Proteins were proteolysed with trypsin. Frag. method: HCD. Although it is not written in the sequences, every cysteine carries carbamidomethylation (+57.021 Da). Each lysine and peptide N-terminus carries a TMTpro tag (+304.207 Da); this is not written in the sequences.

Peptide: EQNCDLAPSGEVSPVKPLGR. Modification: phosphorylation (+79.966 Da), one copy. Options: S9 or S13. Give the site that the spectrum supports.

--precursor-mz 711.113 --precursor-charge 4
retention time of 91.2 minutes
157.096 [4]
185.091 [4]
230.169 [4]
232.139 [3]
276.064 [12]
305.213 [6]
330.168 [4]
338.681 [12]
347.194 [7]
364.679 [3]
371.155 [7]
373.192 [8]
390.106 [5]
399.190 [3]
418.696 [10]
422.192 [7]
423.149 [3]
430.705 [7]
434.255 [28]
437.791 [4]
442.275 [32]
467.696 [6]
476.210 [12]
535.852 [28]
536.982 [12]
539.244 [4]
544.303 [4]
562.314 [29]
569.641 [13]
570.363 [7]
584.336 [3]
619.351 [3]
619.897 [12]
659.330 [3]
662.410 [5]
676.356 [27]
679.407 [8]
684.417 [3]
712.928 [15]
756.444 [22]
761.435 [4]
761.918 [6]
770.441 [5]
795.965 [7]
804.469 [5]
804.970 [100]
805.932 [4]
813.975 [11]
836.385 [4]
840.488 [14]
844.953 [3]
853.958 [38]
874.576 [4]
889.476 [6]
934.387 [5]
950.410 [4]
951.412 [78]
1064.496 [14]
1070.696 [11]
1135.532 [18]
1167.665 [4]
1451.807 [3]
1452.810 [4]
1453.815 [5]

For y8++ at 619.351 and y11++ at 761.918, S13 gives a match and placement on S9 gives none. Modification site S13, peptide EQNCDLAPSGEVS(+79.97)PVKPLGR.

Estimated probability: 0.99
Peaks accounted for: y13-H3PO4++ at 804.97; b5 at 951.41; y13++ at 853.96; y4 at 442.28; b2 at 562.31; y7++ at 535.85; b1 at 434.26; b3 at 676.36; y12-H3PO4++ at 756.44; b7 at 1135.53; y11-H3PO4++ at 712.93; y14-H3PO4++ at 840.49; b6 at 1064.50; y13+++ at 569.64; y9-H3PO4++ at 619.90; int(CD) at 276.06; y7 at 1070.70; y8-H3PO4++ at 570.36; int(PSGE) at 371.16; y11++ at 761.92; whole tag at 305.21; y14++ at 889.48; int(NCD) at 390.11; b5-NH3 at 934.39; y5++ at 437.79; y5 at 874.58; b4 at 836.39; b2-H2O at 544.30; int(PS) at 185.09; int(PS-CO) at 157.10; y10-H3PO4++ at 684.42; y13-H2O++ at 844.95; b3-NH3 at 659.33; y2 at 232.14; y8++ at 619.35